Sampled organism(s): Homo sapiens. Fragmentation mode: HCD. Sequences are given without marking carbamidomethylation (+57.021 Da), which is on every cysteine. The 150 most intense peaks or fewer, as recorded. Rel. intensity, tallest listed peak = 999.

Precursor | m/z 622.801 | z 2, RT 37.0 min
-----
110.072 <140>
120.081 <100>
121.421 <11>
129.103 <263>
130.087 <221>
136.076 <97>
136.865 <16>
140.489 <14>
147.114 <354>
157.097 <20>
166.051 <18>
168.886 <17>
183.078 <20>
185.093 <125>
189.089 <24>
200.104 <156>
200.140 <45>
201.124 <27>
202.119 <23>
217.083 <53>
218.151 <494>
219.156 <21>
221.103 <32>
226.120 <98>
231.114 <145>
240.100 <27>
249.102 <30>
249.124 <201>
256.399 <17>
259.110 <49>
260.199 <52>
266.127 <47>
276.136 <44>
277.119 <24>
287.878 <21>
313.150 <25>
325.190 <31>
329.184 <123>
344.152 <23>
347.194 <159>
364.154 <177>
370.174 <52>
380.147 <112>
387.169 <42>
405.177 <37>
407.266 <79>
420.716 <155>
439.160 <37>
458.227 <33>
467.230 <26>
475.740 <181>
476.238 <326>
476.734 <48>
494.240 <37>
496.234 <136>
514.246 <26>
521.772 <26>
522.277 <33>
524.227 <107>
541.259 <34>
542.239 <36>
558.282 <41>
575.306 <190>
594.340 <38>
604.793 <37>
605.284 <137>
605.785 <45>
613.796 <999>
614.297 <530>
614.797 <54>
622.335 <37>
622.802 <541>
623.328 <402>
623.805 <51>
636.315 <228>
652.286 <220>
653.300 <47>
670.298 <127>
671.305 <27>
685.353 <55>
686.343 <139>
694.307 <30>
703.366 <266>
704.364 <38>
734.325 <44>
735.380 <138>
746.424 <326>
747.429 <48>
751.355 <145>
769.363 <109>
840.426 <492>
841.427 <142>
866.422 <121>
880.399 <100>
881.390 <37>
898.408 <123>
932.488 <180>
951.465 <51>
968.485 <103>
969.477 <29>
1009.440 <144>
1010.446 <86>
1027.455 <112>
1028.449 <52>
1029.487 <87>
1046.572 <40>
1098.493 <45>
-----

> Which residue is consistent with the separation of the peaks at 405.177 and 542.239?
Measured gap 137.062 versus residue mass 137.059: a match to histidine (H).

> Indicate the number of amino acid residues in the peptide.
Length: 10 residues.

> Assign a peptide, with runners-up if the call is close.
1. EFQHQVEEAK (almost certain, 99%)

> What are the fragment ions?
immonium H 110.072, immonium F 120.081, y1-H2O 129.103, y1-NH3 130.087, y1 147.114, y2-H2O 200.140, y2-NH3 201.124, y2 218.151, y2 isotope 219.156, a2 249.124, b2-H2O 259.110, int(QH) 266.127, int(FQ) 276.136, b2 277.119, y3-H2O 329.184, y3 347.194, b3-H2O 387.169, b3 405.177, y7^2+ 420.716, y4-H2O 458.227, y8-H2O^2+ 475.740, y4 476.238, int(HQVE) 494.240, a4 514.246, b4-H2O 524.227, b4 542.239, y9^2+ 558.282, y5 575.306, precursor-H2O^2+ 613.796, precursor-H2O^2+ isotope 614.297, precursor-H2O^2+ 2nd isotope 614.797, precursor^2+ 622.802, b5-H2O 652.286, b5 670.298, b5 isotope 671.305, y6-H2O 685.353, y6-NH3 686.343, y6 703.366, y6 isotope 704.364, b6-H2O 751.355, b6 769.363, y7 840.426, y7 isotope 841.427, b7-H2O 880.399, b7-NH3 881.390, b7 898.408, y8-NH3 951.465, y8 968.485, b8-H2O 1009.440, b8-H2O isotope 1010.446, b8 1027.455, b9 1098.493

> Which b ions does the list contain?
b2, b3, b4, b5, b6, b7, b8 and b9.